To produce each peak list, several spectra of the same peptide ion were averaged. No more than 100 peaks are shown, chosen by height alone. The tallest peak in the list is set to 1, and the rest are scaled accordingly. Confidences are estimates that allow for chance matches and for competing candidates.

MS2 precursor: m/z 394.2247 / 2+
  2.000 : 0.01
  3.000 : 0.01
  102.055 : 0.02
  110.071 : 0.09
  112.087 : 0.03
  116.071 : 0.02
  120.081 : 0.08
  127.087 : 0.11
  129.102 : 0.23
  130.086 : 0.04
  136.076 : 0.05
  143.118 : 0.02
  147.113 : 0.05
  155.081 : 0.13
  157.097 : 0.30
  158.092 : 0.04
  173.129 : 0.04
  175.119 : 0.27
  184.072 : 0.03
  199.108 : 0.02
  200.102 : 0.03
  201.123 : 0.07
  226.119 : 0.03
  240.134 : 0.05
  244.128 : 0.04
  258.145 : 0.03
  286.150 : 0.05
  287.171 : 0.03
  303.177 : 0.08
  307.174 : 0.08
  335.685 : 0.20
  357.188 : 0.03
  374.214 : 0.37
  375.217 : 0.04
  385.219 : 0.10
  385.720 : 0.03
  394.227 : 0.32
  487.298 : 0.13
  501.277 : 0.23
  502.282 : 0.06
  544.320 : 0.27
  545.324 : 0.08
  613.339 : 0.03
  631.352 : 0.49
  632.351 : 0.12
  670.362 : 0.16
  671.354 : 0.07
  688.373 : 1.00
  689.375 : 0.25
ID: VGSGLAQR, confident
Modified residues: none | Elemental formula: C32H58N12O11 | Calculated mass: 786.4348 Da | Explained intensity: 81% | Backbone bonds with an ion: 7 of 7
Ions assigned:
mz,ion
112.087,imm R-17
129.102,a_2
157.097,b_2
158.092,y_1-17
175.119,y_1
200.102,internal AQ
226.119,b_3-18
240.134,internal SGL-18
244.128,b_3
258.145,internal SGL
286.150,y_2-17
303.177,y_2
307.174,y_6-18^2+
335.685,y_7-18^2+
357.188,y_3-17
374.214,y_3
375.217,y_3 iso1
385.219,precursor-18^2+
385.720,precursor-18^2+ iso1
394.227,precursor^2+
487.298,y_4
544.320,y_5
545.324,y_5 iso1
631.352,y_6
632.351,y_6 iso1
670.362,y_7-18
671.354,y_7-18 iso1
688.373,y_7
689.375,y_7 iso1

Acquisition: The material is from Escherichia coli. Peptides were fragmented with HCD.